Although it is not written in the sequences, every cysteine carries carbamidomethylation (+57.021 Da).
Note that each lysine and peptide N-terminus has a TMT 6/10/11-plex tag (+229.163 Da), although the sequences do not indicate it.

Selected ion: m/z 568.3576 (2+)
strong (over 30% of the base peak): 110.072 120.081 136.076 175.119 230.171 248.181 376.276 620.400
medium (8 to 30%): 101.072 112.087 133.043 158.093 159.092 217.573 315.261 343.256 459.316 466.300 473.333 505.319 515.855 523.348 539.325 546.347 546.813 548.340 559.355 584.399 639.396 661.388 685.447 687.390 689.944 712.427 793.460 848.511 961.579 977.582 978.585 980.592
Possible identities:
* LAGITYLR (prob. 90%)
* LLQTLYR (prob. 5%)
Precursor error: +3.8 ppm; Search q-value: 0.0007; Protein's organism: Rattus norvegicus
Matched peaks for the first candidate: tag ion (230.17), y1 (175.12), imm(Y) (136.08), precursor-H2O²⁺ (559.36), b1 (343.26), b5 (685.45), y7 (793.46), b6 (848.51), a1 (315.26), y1-NH3 (158.09), b4 (584.40), imm(R-NH3) (112.09)

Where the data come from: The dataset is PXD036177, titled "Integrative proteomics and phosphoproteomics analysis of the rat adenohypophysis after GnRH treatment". Species: Rattus norvegicus. Recorded for this sample: material: adenohypophysis; multiplexed conditions: negative control and GnRH (gonadorelin) treated. Peptides were generated by digestion with trypsin. Run on Q Exactive HF, fragmented with HCD.